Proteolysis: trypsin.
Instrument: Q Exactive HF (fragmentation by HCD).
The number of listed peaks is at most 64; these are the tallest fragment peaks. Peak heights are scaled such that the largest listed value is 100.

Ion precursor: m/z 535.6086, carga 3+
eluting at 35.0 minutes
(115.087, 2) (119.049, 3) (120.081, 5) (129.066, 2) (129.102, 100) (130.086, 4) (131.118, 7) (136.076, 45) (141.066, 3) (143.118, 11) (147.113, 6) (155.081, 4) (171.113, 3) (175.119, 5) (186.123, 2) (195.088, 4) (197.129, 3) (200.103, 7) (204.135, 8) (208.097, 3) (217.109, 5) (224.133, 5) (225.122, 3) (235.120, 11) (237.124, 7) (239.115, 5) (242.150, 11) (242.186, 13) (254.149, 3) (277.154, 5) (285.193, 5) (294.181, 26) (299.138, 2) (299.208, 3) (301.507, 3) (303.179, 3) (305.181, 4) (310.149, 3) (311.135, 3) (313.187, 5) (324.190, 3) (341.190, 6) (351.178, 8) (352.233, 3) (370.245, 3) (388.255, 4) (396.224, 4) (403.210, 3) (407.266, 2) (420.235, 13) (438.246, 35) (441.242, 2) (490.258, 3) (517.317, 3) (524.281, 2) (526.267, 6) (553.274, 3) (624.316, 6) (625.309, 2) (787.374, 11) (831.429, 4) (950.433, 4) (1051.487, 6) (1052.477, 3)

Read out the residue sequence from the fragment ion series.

With a charge of 3+, the precursor at m/z 535.6086 amounts to 1603.804 Da as a neutral molecule.

The y series goes from the C-terminus, and its starting value is water plus a proton (19.018):
y1 147.113: +128.095 = K
y2 204.135: +57.022 = G
y3 341.190: +137.055 = H
y4 438.246: +97.056 = P
y5 553.274: +115.028 = D
y6 624.316: +71.042 = A
y7 787.374: +163.058 = Y
y8 950.433: +163.059 = Y
y9 1051.487: +101.054 = T
From the final y ion to the whole peptide (MH+): 553.32 = a gap (residues unknown)

b series (read from the N-terminus; start 1.007, a proton):
b2 242.150: +241.143 = possibly L/I + Q (order not shown)
b3 313.187: +71.037 = A
b ion 441.242: +128.055 = possibly Q, or A + G (order not shown)

Joining the ladders at b 441.242 and y 1051.487: 113.09 = L/I

Result: [gap 241.143]A[gap 128.055]LTYYADPHGK, incomplete where a mass is shown. Each L may be isoleucine.

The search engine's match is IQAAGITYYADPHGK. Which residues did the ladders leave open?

241.143 = IQ (calculated 241.143)
128.055 = AG (calculated 128.059)
Peptide mass: 1603.799 Da (calculated).

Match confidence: 0.99
Annotated peaks: 147.113 [y1], 204.135 [y2], 341.190 [y3], 438.246 [y4], 553.274 [y5], 624.316 [y6], 787.374 [y7], 950.433 [y8], 1051.487 [y9], 242.150 [b2], 313.187 [b3], 441.242 [b5], 129.102 [y1-H2O], 130.086 [y1-NH3], 186.123 [y2-H2O], 420.235 [y4-H2O], 225.122 [b2-NH3], 285.193 [a3], 200.103 [internal AAG], 136.076 [immonium Y]